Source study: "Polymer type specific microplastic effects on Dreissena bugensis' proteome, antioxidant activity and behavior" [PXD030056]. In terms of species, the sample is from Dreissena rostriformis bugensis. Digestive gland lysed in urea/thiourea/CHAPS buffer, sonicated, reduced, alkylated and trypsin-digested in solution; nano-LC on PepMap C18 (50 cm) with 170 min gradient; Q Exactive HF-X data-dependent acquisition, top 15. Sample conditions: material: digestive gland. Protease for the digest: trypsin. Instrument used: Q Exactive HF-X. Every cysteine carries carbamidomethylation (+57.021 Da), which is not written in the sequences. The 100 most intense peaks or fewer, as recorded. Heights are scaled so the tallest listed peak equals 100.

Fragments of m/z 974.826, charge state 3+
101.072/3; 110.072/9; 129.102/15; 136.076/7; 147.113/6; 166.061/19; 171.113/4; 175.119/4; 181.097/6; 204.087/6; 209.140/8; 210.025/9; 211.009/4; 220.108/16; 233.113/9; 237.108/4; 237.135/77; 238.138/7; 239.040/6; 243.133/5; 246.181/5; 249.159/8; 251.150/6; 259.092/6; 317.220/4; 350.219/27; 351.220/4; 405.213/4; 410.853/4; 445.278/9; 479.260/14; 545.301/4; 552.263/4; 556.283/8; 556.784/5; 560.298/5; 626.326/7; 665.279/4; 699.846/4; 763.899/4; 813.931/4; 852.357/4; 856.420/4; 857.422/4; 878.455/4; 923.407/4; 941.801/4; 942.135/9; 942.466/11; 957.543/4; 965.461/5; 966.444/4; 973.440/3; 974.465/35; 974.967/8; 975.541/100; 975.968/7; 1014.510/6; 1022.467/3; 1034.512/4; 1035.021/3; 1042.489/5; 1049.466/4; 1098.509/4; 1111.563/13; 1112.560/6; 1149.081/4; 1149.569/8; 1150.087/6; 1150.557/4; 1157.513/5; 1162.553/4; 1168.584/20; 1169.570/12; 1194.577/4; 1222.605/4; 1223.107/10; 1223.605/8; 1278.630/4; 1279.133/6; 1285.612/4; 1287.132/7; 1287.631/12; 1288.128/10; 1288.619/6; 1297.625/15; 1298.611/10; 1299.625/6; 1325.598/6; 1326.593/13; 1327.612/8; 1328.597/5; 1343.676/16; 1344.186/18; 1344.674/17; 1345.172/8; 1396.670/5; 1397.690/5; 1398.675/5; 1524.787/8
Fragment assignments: y1 +K = 147.113 | y2 +V = 246.181 | y3 +A = 317.220 | y4 +Q = 445.278 | y5 +D = 560.298 | y9 = 1014.510 | y10 +P = 1111.563 | y10++ = 556.283 | y11 +G = 1168.584 | y12 +E = 1297.625 | y14 +KV = 1524.787 | y21++ = 1149.081 | y22++ +F = 1222.605 | y23++ +E = 1287.132 | y24++ +I = 1343.676 | y25+++ +H = 941.801 | b2 +VH = 237.135 | b3 +I = 350.219 | b4 +E = 479.260 | b5 +F = 626.326 | b7 +TE = 856.420 | b9 +GE = 1042.489 | b10 +N[+0.9840] = 1157.513 | b11 +K = 1285.612 | b12 +I = 1398.675 | b12++ = 699.846 | b13++ +K = 763.899 | y1-H2O = 129.102 | y11-H2O = 1150.557 | y23-NH3++ = 1278.630 | a2 = 209.140 | internal-AV = 171.113 | internal-IE = 243.133 | internal-HI = 251.150 | internal-EE = 259.092 | internal-PPEEV = 552.263 | immonium Q = 101.072 | immonium H = 110.072 | b2 iso1 = 238.138 | b3 iso1 = 351.220 | y10++ iso1 = 556.784 | y25+++ iso1 = 942.135 | y25+++ iso2 = 942.466 | y10 iso1 = 1112.560 | y22++ iso1 = 1223.107 | y22++ iso2 = 1223.605 | y23-NH3++ iso1 = 1279.133 | y23++ iso1 = 1287.631 | y23++ iso2 = 1288.128 | y23++ iso3 = 1288.619 | y24++ iso1 = 1344.186
Putative peptide: VHIEFTEGEN[+0.9840]KIKVEGPPEEVDQAVK 99%
PTMs: deamidation on N10; Formula: C129H204N32O45; Calculated mass: 2921.4658 Da; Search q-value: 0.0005; Protein match: K Homology domain-containing protein (DPMN_129122, A0A9D4H8G3); Observed mass: 2921.456 Da; Stretches of unproven order: T6-E7, G8-E9, P18-V21